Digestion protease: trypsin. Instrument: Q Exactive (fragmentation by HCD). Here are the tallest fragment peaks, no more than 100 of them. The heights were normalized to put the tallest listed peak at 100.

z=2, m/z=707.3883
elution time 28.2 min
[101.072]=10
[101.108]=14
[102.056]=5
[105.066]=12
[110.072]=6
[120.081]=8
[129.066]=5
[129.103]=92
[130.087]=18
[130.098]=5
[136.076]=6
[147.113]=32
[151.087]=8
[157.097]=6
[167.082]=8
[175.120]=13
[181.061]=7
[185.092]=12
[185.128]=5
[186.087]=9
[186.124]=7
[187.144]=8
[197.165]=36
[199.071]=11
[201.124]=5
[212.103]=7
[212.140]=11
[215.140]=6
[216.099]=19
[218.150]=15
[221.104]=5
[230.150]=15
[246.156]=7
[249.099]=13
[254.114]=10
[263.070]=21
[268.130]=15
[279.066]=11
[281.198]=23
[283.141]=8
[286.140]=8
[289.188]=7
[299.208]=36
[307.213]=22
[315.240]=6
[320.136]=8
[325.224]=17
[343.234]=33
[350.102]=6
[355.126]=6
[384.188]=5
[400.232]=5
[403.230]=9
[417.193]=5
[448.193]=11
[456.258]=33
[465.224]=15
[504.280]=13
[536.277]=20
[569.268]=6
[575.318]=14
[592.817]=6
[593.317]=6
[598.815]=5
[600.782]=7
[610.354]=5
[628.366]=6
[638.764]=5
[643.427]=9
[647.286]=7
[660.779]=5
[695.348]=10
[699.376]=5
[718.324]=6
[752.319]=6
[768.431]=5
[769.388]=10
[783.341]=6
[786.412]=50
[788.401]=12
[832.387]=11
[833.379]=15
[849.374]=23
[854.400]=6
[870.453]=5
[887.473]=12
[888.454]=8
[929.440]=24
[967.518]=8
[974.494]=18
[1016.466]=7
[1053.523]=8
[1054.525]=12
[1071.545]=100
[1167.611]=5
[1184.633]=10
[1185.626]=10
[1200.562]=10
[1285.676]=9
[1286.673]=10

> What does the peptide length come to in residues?
The peptide is 14 residues long.

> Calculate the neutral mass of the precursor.
Evaluating 2 × (m/z − 1.00728) gives 1412.762 Da.

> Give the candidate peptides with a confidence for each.
- KTLPSTPNATNAAK 99%

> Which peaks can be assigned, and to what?
101.11 a1; 129.10 y1-H2O; 130.09 y1-NH3; 147.11 y1; 201.12 y2-NH3; 212.14 b2-H2O; 218.15 y2; 230.15 b2; 268.13 internal PST-H2O; 283.14 internal PNA; 286.14 internal PST; 289.19 y3; 315.24 a3; 325.22 b3-H2O; 343.23 b3; 384.19 internal TPNA; 403.23 y4; 504.28 y5; 536.28 y11++; 569.27 internal PNATNA; 575.32 y6; 592.82 y12++; 593.32 y12++ M+1; 598.82 b12++; 610.35 b6-H2O; 628.37 b6; 769.39 y8-NH3; 786.41 y8; 974.49 y10; 1053.52 y11-H2O; 1054.53 y11-NH3; 1071.55 y11; 1167.61 y12-NH3; 1184.63 y12; 1185.63 y12 M+1; 1285.68 y13; 1286.67 y13 M+1

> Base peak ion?
The signal at m/z 1071.545 is annotated y11: the last 11 residues (PSTPNATNAAK), charge 1+.

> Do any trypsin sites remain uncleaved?
The enzyme failed to cut after K1, giving a count of 1.

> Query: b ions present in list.
b2, b3, b6 and b12.